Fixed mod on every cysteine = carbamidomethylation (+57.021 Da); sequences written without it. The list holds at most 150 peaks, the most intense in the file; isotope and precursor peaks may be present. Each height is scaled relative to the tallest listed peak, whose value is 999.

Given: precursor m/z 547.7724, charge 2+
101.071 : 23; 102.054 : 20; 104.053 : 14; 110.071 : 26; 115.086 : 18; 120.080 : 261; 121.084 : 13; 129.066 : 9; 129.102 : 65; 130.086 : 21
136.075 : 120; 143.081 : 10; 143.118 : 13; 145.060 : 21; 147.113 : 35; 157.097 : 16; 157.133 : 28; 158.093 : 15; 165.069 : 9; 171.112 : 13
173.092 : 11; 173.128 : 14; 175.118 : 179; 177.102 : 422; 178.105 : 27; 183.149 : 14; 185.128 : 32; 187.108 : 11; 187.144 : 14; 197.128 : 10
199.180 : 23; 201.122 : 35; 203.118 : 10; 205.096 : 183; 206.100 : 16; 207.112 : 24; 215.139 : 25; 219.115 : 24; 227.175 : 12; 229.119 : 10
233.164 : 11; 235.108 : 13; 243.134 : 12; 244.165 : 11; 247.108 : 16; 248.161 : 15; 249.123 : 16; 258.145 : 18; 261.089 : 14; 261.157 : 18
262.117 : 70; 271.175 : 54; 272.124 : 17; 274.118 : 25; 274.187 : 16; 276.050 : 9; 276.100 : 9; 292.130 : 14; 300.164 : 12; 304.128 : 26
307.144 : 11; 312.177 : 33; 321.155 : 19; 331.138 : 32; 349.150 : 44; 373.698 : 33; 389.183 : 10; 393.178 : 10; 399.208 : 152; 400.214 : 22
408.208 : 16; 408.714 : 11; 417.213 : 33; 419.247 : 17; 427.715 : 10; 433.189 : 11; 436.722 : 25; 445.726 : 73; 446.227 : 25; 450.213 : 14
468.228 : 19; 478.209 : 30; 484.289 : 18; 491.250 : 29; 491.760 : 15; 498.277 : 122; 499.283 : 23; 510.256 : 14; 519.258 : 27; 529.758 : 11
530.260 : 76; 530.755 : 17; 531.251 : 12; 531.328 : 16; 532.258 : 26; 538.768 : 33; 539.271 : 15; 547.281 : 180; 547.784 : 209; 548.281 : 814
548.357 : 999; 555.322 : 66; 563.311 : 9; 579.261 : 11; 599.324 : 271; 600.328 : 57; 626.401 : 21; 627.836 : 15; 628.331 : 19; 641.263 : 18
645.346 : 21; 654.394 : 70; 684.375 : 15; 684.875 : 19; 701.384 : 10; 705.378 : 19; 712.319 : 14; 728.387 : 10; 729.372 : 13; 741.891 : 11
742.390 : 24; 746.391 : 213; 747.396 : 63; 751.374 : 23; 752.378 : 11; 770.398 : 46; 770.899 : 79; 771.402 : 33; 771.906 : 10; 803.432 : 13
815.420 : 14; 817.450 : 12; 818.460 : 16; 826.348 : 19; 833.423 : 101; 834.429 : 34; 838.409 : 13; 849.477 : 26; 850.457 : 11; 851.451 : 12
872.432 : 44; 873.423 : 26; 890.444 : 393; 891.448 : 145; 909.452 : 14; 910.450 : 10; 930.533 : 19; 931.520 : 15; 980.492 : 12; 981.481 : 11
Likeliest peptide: GFGSFTVSHR
Confidence: 99%
PTMs: none; Formula: C49H71N15O14; Monoisotopic mass: 1093.5305 Da; Precursor mass error: -0.2 ppm; Bond coverage: 9 of 9; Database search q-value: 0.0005; Order taken from the database: none
Fragment assignments: 175.12 [y1], 312.18 [y2], 399.21 [y3], 498.28 [y4], 599.32 [y5], 300.16 [y5^2+], 746.39 [y6], 373.70 [y6^2+], 833.42 [y7], 417.21 [y7^2+], 890.44 [y8], 445.73 [y8^2+], 519.26 [y9^2+], 205.10 [b2], 262.12 [b3], 349.15 [b4], 158.09 [y1-NH3], 728.39 [y6-H2O], 729.37 [y6-NH3], 815.42 [y7-H2O], 408.21 [y7-H2O^2+], 872.43 [y8-H2O], 873.42 [y8-NH3], 436.72 [y8-H2O^2+], 510.26 [y9-H2O^2+], 331.14 [b4-H2O], 478.21 [b5-H2O], 177.10 [a2], 321.16 [a4], 538.77 [p-H2O^2+], 145.06 [internal GS], 173.13 [internal TV-CO], 187.11 [internal VS], 201.12 [internal TV], 207.11 [internal SF-CO], 235.11 [internal SF], 249.12 [internal FT], 274.12 [internal FGS-H2O], 292.13 [internal FGS], 393.18 [internal GSFT], 110.07 [imm. H], 120.08 [imm. F], 121.08 [imm. F iso1], 178.11 [a2 iso1], 206.10 [b2 iso1], 400.21 [y3 iso1], 408.71 [y7-H2O^2+ iso1], 446.23 [y8^2+ iso1], 499.28 [y4 iso1], 539.27 [p-H2O^2+ iso1], 600.33 [y5 iso1], 747.40 [y6 iso1], 834.43 [y7 iso1], 891.45 [y8 iso1]

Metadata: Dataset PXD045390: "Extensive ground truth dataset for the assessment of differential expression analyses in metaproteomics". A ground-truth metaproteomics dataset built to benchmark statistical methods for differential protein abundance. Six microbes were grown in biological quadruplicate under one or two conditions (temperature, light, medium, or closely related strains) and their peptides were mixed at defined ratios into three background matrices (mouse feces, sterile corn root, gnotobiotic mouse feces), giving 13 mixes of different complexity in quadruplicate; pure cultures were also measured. Peptides were produced with trypsin as the protease. Instrument and fragmentation method: Orbitrap Exploris 480, HCD.